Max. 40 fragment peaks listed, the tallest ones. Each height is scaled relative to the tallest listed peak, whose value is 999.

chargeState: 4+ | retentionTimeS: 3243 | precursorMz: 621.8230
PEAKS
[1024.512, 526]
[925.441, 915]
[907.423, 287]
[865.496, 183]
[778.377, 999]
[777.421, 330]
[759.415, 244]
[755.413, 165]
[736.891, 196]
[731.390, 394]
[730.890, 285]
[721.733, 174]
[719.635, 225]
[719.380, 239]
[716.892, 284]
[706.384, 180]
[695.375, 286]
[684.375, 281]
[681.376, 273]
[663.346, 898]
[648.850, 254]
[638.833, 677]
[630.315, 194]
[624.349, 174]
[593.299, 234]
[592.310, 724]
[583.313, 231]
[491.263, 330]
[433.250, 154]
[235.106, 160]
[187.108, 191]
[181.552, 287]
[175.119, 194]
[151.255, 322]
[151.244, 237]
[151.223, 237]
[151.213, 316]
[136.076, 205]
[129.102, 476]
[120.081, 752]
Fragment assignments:
120.081: imm(F)
136.076: imm(Y)
175.119: y1+
187.108: a2+
491.263: y4+
592.310: y5+
593.299: b5+
630.315: b12-NH3++
638.833: b12++
663.346: y6+
695.375: b13++
706.384: b6+
730.890: b14++
731.390: b14++ iso1
759.415: b7-H2O+
777.421: b7+
778.377: y7+
907.423: y8-H2O+
925.441: y8+
1024.512: y9+
Candidate peptides: {"DVKSYLAKEGGQIAVFDATNTTR": "99%"}
Modifications: none; Backbone bonds with an ion: 12 of 22; Protein: 6-phosphofructo-2-kinase/fructose-2,6-bisphosphatase 3 (PFKFB3, Q16875); Position in protein: 109-131; Protein's organism: Homo sapiens; Measured neutral mass: 2483.263 Da; Stretches of unproven order: D1-Y5, K8-Q12, N20-T22

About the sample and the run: Source organism: Homo sapiens. The sample: strain: HAP1; material: cells; genotype: ADO knockout, transfected with JUNB-FLAG plasmid; health: chronic myelogenous leukemia derived cell line; treatment: non-targeting control siRNA; dose: 25 nM siRNA; medium: IMDM; extract: JUNB-FLAG immunoprecipitation (Flag-Trap), Arg-C digest. Fragment spectra were generated by HCD and measured on Orbitrap Eclipse.